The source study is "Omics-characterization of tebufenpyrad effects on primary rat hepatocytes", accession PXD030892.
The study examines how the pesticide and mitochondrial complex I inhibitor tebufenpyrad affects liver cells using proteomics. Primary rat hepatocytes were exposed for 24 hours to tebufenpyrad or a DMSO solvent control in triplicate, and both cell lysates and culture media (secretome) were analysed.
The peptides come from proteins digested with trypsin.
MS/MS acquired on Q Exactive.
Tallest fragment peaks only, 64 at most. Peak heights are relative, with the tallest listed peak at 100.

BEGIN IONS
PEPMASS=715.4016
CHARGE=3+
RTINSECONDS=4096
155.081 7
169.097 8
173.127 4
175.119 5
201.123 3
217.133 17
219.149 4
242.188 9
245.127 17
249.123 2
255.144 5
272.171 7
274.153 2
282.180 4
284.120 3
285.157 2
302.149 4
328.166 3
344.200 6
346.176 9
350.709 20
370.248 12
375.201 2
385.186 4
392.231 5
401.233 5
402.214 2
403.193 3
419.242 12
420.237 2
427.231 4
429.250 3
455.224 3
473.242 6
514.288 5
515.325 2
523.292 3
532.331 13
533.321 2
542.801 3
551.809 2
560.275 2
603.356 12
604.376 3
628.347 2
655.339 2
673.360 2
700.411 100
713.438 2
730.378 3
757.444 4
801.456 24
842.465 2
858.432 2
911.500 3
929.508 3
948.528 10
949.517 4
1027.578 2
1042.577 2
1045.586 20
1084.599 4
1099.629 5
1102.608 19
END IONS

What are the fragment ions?
700.411 is y6 | 801.456 is y7 | 1045.586 is y9 | 350.709 is y6(2+) | 1102.608 is y10 | 245.127 is internal-PF | 217.133 is internal-PF-CO | 532.331 is y4 | 603.356 is y5 | 419.242 is y3 | 370.248 is b3 | 948.528 is y8 | 242.188 is b2 | 346.176 is internal-PFT | 169.097 is internal-PA | 272.171 is y2 | 155.081 is internal-GP | 473.242 is internal-PFVE | 175.119 is y1 | 392.231 is y7-H2O(2+) | 401.233 is y7(2+) | 1099.629 is b10 | 255.144 is y2-NH3 | 514.288 is y9-H2O(2+) | 302.149 is internal-GPF | 173.127 is internal-SL-CO | 282.180 is internal-PAI | 1084.599 is y10-H2O | 523.292 is y9(2+) | 929.508 is b8 | 328.166 is internal-PFT-H2O | 542.801 is y10-H2O(2+) | 201.123 is internal-SL | 429.250 is internal-PAIF | 911.500 is b8-H2O | 249.123 is internal-FT | 713.438 is b6 | 1042.577 is b9 | 402.214 is y3-NH3 | 1027.578 is y9-H2O | 842.465 is b7 | 551.809 is y10(2+)

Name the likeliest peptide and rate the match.
LKQPFVESLGPFTPAIFPR [near certain]

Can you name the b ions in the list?
b2, b3, b6, b7, b8, b9 and b10.

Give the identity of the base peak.
That peak, m/z 700.411, is y6: the last 6 residues (PAIFPR), charge 1+.